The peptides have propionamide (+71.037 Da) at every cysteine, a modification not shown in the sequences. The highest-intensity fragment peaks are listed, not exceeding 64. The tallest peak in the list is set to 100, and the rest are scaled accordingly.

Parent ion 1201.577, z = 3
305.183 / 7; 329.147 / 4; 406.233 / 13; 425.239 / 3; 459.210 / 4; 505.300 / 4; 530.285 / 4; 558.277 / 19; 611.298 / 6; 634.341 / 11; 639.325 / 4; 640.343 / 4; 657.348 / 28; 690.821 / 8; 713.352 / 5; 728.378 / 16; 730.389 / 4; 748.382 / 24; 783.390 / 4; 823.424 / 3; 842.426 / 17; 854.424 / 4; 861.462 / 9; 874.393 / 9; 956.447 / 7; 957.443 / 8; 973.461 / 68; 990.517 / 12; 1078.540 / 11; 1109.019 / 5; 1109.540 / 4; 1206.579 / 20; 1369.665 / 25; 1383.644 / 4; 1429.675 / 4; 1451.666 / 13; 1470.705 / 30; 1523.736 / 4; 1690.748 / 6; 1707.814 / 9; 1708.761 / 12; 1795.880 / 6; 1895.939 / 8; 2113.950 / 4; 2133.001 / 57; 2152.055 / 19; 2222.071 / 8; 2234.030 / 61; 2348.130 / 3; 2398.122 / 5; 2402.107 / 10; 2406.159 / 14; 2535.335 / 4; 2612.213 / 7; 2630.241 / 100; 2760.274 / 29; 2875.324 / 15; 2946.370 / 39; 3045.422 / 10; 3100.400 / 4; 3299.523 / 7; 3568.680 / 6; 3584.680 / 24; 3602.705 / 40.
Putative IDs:
- VTEEVVANMPEGLTPDLVQEACESELNEVTGTK, confident
Matched intensity: 79% | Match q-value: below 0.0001 | From protein: Reticulon-4 (RTN4, Q9NQC3) | Location: 538-570 | Protein's organism: Homo sapiens | Neutral mass: 3601.709 Da | Order not fixed by the main ion series: V1-E4, P10-L13, P15-L17, Q19-E20, E23-S24, G31-K33
Fragment ions:
305.183 y(3)
329.147 internal-QEA
406.233 y(4)
425.239 internal-PDLV
459.210 b(4)
505.300 y(5)
530.285 a(5)
558.277 b(5)
634.341 y(6)
639.325 b(6)-H2O
657.348 b(6)
690.821 y(12)(2+)
728.378 b(7)
748.382 y(7)
842.426 b(8)
861.462 y(8)
956.447 b(9)-NH3
957.443 b(9)-NH3 isotope
973.461 b(9)
990.517 y(9)
1109.019 y(20)-NH3(2+)
1206.579 y(11)
1369.665 b(13)
1429.675 y(26)-NH3(2+)
1451.666 y(13)
1470.705 b(14)
1690.748 y(15)-H2O
1708.761 y(15)
1795.880 b(17)
2133.001 y(19)
2152.055 b(20)
2234.030 y(20)
2612.213 y(24)-H2O
2630.241 y(24)
2875.324 y(26)
2946.370 y(27)
3045.422 y(28)
3602.705 precursor

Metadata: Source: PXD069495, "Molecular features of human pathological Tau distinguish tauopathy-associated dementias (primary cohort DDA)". The sample under study is from Homo sapiens. Cleaved with trypsin. Spectrometer: timsTOF Pro.